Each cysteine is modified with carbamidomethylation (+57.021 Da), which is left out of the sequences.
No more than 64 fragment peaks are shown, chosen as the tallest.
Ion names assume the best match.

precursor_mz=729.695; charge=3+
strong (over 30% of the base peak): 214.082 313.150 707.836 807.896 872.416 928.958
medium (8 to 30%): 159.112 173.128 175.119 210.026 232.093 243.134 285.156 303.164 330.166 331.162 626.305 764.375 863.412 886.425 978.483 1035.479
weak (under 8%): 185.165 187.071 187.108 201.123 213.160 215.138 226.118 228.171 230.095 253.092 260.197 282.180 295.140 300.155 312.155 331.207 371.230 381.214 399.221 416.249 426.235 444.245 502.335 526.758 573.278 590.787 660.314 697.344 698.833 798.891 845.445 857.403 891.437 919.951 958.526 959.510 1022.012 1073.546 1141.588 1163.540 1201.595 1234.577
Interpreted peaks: y17++ at 872.42 | y18++ at 928.96 | y16++ at 807.90 | b4-H2O at 313.15 | y14++ at 707.84 | b3-H2O at 214.08 | b3 at 232.09 | y13++ at 626.31 | b4 at 331.16 | y1 at 175.12 | y15++ at 764.38 | y17-H2O++ at 863.41 | y11-NH3 at 1035.48 | y19++ at 978.48 | a4 at 303.16 | int. SL-CO at 173.13 | int. SV-CO at 159.11 | int. IES at 330.17 | int. IE at 243.13 | y12-NH3 at 1163.54 | a5 at 416.25 | y13-NH3 at 1234.58 | y11++ at 526.76 | y12++ at 590.79 | int. IES-H2O at 312.16 | int. IE-CO at 215.14 | b7 at 660.31 | y18-H2O++ at 919.95 | int. SL at 201.12 | int. VI-CO at 185.17 | y16-H2O++ at 798.89 | b5-H2O at 426.24 | y20++ at 1022.01 | int. SV at 187.11 | int. VI at 213.16 | b5 at 444.25 | y14-H2O++ at 698.83
Sequence: SGSVIESLYAQGSGTGSSSTRR, confident, 99%
PTMs: none; Molecular formula: C88H147N29O36; Theoretical neutral mass: 2186.0564 Da; Intensity explained: 81%; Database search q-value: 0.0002; Source protein: Uncharacterized protein (DPMN_031328, A0A9D4M2D1); Protein's organism: Dreissena polymorpha; Observed mass: 2186.063 Da; Order taken from the database: S1-G2, G12-R21

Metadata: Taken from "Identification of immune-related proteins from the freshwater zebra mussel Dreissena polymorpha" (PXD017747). Source species: Dreissena polymorpha. Protease: trypsin. MS/MS acquired on Q Exactive HF.